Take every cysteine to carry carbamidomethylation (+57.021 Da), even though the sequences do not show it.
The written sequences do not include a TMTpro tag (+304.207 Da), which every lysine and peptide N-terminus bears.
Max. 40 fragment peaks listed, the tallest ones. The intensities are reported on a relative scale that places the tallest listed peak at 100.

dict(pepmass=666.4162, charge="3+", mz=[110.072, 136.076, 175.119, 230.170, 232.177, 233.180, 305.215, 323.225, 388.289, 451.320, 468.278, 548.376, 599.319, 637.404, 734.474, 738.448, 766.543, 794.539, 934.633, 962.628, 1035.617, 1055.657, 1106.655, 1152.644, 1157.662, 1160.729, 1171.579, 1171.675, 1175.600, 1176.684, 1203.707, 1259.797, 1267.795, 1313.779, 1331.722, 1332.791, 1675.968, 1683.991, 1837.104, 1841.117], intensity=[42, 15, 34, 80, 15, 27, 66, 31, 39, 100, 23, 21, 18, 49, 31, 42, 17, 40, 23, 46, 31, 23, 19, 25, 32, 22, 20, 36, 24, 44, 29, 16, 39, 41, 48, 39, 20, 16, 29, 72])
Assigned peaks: 305.22 [whole tag]; 451.32 [y1]; 637.40 [y2]; 738.45 [y3]; 766.54 [a2]; 794.54 [b2]; 934.63 [a4]; 962.63 [b4]; 1035.62 [y6]; 1106.66 [y7]; 1160.73 [b6]; 1203.71 [y8]; 1259.80 [b7]
Likeliest peptide: GKPAPTVTWK, probability 99%
Chemical formula: C75[13C]21H156N16[15N]6O22
Theoretical neutral mass: 1996.2291 Da
Precursor mass error: -1.2 ppm
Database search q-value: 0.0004
Taxon: Python bivittatus
Precursor neutral mass: 1996.227 Da
Order not shown by the fragments: G1-K2, P5-T6

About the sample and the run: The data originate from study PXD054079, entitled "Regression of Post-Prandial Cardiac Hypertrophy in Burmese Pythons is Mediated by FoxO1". In terms of species, the sample is from Python bivittatus. Sample conditions: material: heart ventricle tissue; mixed: pooled feeding timepoints (TMT multiplex). The protease here was trypsin. The peptides were measured on Q Exactive HF-X. Peaks come from MaxQuant's processed lists, in which most multiply charged fragments are given as 1+.